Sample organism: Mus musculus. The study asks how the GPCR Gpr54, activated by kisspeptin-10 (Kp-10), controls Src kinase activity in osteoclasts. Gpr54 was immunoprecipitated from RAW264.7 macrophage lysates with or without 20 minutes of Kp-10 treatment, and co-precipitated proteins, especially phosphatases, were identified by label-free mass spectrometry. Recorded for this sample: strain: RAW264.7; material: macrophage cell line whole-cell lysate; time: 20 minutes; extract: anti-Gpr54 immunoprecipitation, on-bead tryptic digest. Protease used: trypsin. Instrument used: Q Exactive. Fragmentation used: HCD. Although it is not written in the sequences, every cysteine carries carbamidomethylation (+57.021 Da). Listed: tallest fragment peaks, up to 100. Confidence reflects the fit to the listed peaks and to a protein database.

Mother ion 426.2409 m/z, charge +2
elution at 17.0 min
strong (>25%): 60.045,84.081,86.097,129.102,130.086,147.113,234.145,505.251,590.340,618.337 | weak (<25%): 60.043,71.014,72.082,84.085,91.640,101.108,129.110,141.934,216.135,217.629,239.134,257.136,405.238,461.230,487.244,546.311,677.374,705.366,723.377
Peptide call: [Carbamyl]-GRFTISK (fairly confident, 85%); alternatively none of these (doubtful, 15%)
PTMs: carbamylation on the N-terminus; Chemical formula: C37H62N12O11; Error: +1.3 ppm; Cleavages seen: 4 of 6; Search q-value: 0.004; Precursor neutral mass: 850.467 Da
Annotated peaks: 60.045 = imm. S, 84.081 = imm. K-NH3, 86.097 = imm. L/I, 101.108 = imm. K, 129.102 = y1-H2O, 130.086 = y1-NH3, 147.113 = y1, 216.135 = y2-H2O, 234.145 = y2, 257.136 = b2, 487.244 = b4-H2O, 505.251 = b4, 590.340 = a5, 618.337 = b5, 677.374 = a6, 705.366 = b6